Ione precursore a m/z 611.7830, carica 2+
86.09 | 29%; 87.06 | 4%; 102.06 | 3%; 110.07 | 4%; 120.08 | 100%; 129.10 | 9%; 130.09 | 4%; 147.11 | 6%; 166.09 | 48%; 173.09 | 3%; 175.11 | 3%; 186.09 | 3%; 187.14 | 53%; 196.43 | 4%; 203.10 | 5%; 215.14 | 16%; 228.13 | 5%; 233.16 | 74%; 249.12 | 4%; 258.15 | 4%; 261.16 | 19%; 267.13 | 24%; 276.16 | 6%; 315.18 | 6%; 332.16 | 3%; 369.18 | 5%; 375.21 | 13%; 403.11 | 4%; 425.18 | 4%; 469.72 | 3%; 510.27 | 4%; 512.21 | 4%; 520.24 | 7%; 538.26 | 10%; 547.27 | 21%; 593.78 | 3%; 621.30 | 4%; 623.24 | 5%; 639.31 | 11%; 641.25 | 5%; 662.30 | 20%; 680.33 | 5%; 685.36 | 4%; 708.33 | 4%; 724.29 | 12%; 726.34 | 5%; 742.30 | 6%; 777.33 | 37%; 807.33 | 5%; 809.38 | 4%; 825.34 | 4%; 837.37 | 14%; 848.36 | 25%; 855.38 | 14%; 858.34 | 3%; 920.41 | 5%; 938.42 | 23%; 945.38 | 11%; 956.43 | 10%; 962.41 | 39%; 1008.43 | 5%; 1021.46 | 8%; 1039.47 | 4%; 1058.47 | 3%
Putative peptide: FLNAN(deam)DGDVEK (confidence 99%)
Formula: C52H79N13O21; Mass error: +0.1 ppm; Intensity explained: 50%; Backbone bonds with an ion: 6 of 10; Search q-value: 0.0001; Taxon: Sordaria macrospora; Measured neutral mass: 1221.551 Da; Order taken from the database: F1-L2, N3-A4, G7-V9
Interpreted peaks:
86.09 | 29% imm. L/I; 87.06 | 4% imm. N; 102.06 | 3% imm. E; 110.07 | 4% ?; 120.08 | 100% imm. F; 129.10 | 9% y1-H2O; 130.09 | 4% y1-NH3; 147.11 | 6% y1; 166.09 | 48% ?; 173.09 | 3% ?; 175.11 | 3% ?; 186.09 | 3% internal NA; 187.14 | 53% ?; 196.43 | 4% ?; 203.10 | 5% ?; 215.14 | 16% ?; 228.13 | 5% internal LN; 233.16 | 74% a2; 249.12 | 4% ?; 258.15 | 4% y2-H2O; 261.16 | 19% b2; 267.13 | 24% ?; 276.16 | 6% y2; 315.18 | 6% ?; 332.16 | 3% ?; 369.18 | 5% ?; 375.21 | 13% ?; 403.11 | 4% internal N(deam)DGD; 425.18 | 4% ?; 469.72 | 3% ?; 510.27 | 4% ?; 512.21 | 4% ?; 520.24 | 7% ?; 538.26 | 10% ?; 547.27 | 21% y5; 593.78 | 3% ?; 621.30 | 4% ?; 623.24 | 5% ?; 639.31 | 11% ?; 641.25 | 5% ?; 662.30 | 20% y6; 680.33 | 5% ?; 685.36 | 4% ?; 708.33 | 4% ?; 724.29 | 12% ?; 726.34 | 5% ?; 742.30 | 6% ?; 777.33 | 37% y7; 807.33 | 5% ?; 809.38 | 4% ?; 825.34 | 4% ?; 837.37 | 14% ?; 848.36 | 25% ?; 855.38 | 14% ?; 858.34 | 3% ?; 920.41 | 5% ?; 938.42 | 23% ?; 945.38 | 11% y9-NH3; 956.43 | 10% ?; 962.41 | 39% y9; 1008.43 | 5% ?; 1021.46 | 8% ?; 1039.47 | 4% ?; 1058.47 | 3% y10-NH3

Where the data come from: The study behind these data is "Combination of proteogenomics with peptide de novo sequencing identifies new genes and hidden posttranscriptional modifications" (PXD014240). Sample origin: Sordaria macrospora. Sample conditions: strain: R19027 (wild type); genotype: wild type; genome: PRJNA391581; material: mycelium; time: 7 days; medium: BMM liquid medium; method: trypsin digestion, pH 8. For digestion, trypsin was used.